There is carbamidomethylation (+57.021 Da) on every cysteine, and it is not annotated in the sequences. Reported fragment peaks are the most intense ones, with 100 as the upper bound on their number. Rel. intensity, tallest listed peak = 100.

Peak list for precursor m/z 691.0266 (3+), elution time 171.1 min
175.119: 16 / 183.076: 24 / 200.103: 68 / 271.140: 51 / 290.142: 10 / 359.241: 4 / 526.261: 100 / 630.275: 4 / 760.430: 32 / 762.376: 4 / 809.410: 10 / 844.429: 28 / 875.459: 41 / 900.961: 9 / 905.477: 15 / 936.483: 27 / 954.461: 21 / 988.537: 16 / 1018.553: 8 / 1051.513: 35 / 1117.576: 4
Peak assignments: b2 at 200.103 | b3 at 271.140 | y8 at 875.459 | y7 at 760.430 | y15^2 at 844.429 | y17^2 at 936.483 | b2-NH3 at 183.076 | y9 at 988.537 | y1 at 175.119 | b8-NH3 at 809.410 | y16^2 at 900.961 | y3 at 359.241 | y10 at 1117.576
First choice: AQALAEIEQELN[Deamidated]SAKDALR [99%]
Monoisotopic mass: 2070.0593 Da | Intensity explained: 63% | Backbone bonds with an ion: 9 of 18 | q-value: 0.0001 | Species: Pseudomonas putida | Order taken from the database: A1-Q2, A5-Q9, S13-D16, A17-L18

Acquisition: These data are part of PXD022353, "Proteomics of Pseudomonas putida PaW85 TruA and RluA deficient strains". This sample is of Pseudomonas putida KT2440 origin. Sample conditions: strain: PaW85 (KT2440 isogenic); material: whole cells; genotype: wild type; medium: M9 glucose + casamino acids; time: mid-log phase. The peptides come from proteins digested with trypsin. Measurements were performed with LTQ Orbitrap XL as the instrument.